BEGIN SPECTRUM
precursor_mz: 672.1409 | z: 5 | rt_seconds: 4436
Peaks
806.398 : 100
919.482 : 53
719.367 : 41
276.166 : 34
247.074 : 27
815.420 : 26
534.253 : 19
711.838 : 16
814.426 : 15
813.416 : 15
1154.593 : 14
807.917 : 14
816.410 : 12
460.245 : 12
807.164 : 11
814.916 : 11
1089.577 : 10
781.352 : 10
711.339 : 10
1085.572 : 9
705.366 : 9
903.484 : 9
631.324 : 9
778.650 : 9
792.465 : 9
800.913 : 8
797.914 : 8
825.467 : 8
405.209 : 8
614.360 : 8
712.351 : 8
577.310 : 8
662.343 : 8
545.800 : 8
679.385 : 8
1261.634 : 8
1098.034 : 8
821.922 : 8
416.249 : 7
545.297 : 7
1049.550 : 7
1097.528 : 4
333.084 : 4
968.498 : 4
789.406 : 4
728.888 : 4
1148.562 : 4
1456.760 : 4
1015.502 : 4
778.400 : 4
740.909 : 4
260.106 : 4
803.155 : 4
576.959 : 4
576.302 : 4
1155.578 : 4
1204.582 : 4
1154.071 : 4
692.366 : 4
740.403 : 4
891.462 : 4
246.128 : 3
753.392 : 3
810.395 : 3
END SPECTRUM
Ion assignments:
276.166 y_2
405.209 y_3
534.253 y_4
662.343 y_5
719.367 y_6
806.398 y_7
919.482 y_8
460.245 y_8++
1089.577 y_10
545.297 y_10++
1261.634 y_12
631.324 y_12++
711.339 y_13++
816.410 y_15++
576.959 y_16+++
247.074 b_2
814.916 b_14++
968.498 b_17++
813.416 b_22+++
1154.071 b_21-H2O++
333.084 C[+57.0215]GD internal
545.800 y_10++ isotope
711.838 y_13++ isotope
Best candidate: MDTEEARPAKRPVFPPLC[+57.0215]GDGLLSGKEETR
P(correct): 90%
Modified residues: carbamidomethylation on C18
Calculated mass: 3355.6653 Da
Explained intensity: 59%
Protein match: RNA-binding protein PNO1 (PNO1, Q9NRX1)
Taxon: Homo sapiens
Measured neutral mass: 3355.668 Da
Residues the ladder does not order: M1-D2, T3-F14, P16-L17, G19-D20, G21-L22, T29-R30

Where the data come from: The biological material was derived from Homo sapiens. Sample details: material: cultured cells; fraction: HILIC fraction 13. Proteins were subjected to digestion with trypsin. Fragmentation type: HCD.